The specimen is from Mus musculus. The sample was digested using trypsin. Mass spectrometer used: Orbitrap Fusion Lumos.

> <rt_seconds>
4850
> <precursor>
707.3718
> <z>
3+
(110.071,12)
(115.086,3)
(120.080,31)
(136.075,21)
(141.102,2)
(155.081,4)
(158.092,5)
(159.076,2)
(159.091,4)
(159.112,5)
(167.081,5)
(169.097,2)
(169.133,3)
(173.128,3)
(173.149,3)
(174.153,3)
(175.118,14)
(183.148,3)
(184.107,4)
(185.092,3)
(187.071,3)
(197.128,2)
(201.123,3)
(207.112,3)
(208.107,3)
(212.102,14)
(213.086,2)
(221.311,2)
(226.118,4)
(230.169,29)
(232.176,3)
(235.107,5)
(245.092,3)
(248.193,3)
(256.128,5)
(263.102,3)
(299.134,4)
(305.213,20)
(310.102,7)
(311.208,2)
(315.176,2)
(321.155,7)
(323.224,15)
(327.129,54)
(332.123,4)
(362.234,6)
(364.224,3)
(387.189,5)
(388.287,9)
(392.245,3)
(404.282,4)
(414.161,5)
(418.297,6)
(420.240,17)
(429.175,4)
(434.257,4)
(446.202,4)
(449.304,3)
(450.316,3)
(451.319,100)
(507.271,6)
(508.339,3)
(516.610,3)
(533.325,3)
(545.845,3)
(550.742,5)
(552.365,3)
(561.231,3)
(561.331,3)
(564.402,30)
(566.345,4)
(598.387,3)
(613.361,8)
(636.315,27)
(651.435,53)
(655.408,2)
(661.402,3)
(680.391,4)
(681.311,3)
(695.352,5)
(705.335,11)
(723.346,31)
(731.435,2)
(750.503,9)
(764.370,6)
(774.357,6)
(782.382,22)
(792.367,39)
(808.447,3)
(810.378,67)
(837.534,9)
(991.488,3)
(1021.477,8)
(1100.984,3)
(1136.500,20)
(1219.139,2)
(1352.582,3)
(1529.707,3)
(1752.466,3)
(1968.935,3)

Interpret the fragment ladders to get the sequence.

The precursor has m/z 707.3718 and charge 3+, which gives a neutral mass of 2119.094 Da.

y ladder from the C-terminus, baseline water + proton = 19.018:
y1 451.319: +432.301 = K(+304.21)
y2 564.402: +113.083 = L/I
y3 651.435: +87.033 = S
y4 750.503: +99.068 = V
y5 837.534: +87.031 = S
From the last y ion to the intact peptide (MH+): 1282.57 = unidentified residues

b-ion ladder, read starting at the N-terminus, from a single proton (1.007):
b1 420.240: +419.233 = D with the terminal +304.21
b2 507.271: +87.031 = S
b3 636.315: +129.044 = E
b4 723.346: +87.031 = S
b5 810.378: +87.032 = S
b7 1021.477: +211.099 = possibly N + P
b8 1136.500: +115.023 = D

Joining the ladders at b 1136.500 and y 837.534: 147.07 = F

Result: [+304.2071]-DSESS[211.099]DFSVSLK[+304.2071], incomplete where a mass is shown. L is written for L/I.

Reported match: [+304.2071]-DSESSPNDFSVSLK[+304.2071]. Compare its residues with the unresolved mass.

PN weighs 211.096, for the gap of 211.099.
The whole peptide comes to 2119.093 Da, against 2119.094 measured.

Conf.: secure, 99%
Identified fragments: 120.080 is immonium F | 167.081 is int SP-H2O | 173.128 is int SL-CO | 184.107 is int PN-CO | 185.092 is int SP | 201.123 is int SL | 207.112 is int FS-CO | 212.102 is int PN | 235.107 is int FS | 263.102 is int DF | 299.134 is int SPN | 305.213 is whole tag | 327.129 is int PND | 392.245 is a1 | 414.161 is int SPND | 420.240 is b1 | 451.319 is y1 | 507.271 is b2 | 561.231 is int PNDFS | 564.402 is y2 | 636.315 is b3 | 651.435 is y3 | 695.352 is a4 | 705.335 is b4-H2O | 723.346 is b4 | 750.503 is y4 | 782.382 is a5 | 792.367 is b5-H2O | 810.378 is b5 | 837.534 is y5 | 1021.477 is b7 | 1136.500 is b8 | 1352.582 is b10-H2O